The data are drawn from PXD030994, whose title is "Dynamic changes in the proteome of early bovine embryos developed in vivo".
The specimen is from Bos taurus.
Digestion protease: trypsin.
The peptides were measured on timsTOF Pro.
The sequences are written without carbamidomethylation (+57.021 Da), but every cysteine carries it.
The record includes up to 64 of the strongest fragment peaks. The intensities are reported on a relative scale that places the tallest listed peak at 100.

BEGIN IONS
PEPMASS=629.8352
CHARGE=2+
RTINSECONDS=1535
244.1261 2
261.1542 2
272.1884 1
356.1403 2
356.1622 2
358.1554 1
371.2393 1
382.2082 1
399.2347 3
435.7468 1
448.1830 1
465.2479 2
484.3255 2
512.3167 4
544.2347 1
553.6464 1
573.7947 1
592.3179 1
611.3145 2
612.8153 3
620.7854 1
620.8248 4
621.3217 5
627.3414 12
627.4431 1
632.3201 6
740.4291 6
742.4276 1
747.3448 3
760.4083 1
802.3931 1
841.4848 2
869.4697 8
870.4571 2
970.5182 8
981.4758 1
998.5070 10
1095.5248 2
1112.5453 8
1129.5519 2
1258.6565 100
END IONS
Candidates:
1. LRELDLEENK (prob. 99%)
Theoretical neutral mass: 1257.6565 Da | Explained intensity: 84% | Cleavages seen: 7 of 9 | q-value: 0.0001 | Species: Bos taurus | Measured neutral mass: 1257.656 Da | Residues whose order the peaks leave open: L1-E3
Peak annotations: 261.1542 [y(2)], 632.3201 [y(5)], 747.3448 [y(6)], 399.2347 [b(3)], 512.3167 [b(4)], 627.3414 [b(5)], 740.4291 [b(6)], 869.4697 [b(7)], 998.5070 [b(8)], 1112.5453 [b(9)], 244.1261 [y(2)-NH3], 382.2082 [b(3)-NH3], 981.4758 [b(8)-NH3], 1095.5248 [b(9)-NH3], 371.2393 [a(3)], 970.5182 [a(8)], 620.8248 [prec-H2O^2+], 621.3217 [prec-NH3^2+], 1258.6565 [prec]